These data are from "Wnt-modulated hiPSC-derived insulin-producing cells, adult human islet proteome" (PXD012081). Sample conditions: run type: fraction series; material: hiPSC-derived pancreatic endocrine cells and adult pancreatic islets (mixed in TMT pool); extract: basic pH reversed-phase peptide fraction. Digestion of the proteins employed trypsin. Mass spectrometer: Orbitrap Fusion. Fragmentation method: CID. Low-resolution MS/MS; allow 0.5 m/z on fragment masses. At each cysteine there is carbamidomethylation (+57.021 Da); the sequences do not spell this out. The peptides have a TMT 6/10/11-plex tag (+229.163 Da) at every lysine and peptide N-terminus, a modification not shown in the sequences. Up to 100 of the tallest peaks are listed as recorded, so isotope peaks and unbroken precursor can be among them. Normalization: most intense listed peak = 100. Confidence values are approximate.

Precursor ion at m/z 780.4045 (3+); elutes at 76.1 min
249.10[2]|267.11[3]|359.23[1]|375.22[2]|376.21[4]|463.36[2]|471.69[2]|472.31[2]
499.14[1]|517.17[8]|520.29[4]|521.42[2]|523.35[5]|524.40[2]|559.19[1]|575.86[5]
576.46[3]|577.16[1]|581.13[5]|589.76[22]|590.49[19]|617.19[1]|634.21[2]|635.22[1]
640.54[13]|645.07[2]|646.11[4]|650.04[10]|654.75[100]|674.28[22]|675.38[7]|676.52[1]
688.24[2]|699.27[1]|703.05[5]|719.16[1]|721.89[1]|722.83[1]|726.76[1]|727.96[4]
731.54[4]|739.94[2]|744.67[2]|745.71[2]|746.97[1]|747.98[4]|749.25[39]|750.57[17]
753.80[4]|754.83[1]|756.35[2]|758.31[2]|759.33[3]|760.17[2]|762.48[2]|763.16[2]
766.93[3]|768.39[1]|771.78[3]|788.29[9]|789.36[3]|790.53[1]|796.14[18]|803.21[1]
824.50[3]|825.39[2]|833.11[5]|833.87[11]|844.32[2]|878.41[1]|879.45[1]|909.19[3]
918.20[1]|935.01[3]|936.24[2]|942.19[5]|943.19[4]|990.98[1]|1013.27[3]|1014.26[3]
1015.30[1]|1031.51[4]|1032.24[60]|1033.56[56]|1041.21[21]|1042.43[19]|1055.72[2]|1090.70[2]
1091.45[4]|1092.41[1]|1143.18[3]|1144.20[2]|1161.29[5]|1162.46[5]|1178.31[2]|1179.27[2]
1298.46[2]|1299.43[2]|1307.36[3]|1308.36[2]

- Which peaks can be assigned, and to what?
    376.21 y1
  749.25 y4
  1032.24 y7
  650.04 y9 2+
  727.96 y11 2+
  833.87 y13 2+
  674.28 b4
  788.29 b5
  942.19 b7
  1041.21 b8
  1178.31 b9
  589.76 b9 2+
  1307.36 b10
  654.75 b10 2+
  796.14 b13 2+
  634.21 y3-H2O
  640.54 y9-H2O 2+
  635.22 y3-H2O isotope
  675.38 b4 isotope
  789.36 b5 isotope
  943.19 b7 isotope
  1179.27 b9 isotope
  1308.36 b10 isotope

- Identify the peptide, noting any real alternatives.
  1) EISDNPGVHEPGEPEFK, 0.85
2) ELSDNPGVHEPGEPEFK, 0.15

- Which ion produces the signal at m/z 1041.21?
  At m/z 1041.21 the ion is b8, which denotes the first 8 residues (EISDNPGV), charge 1+.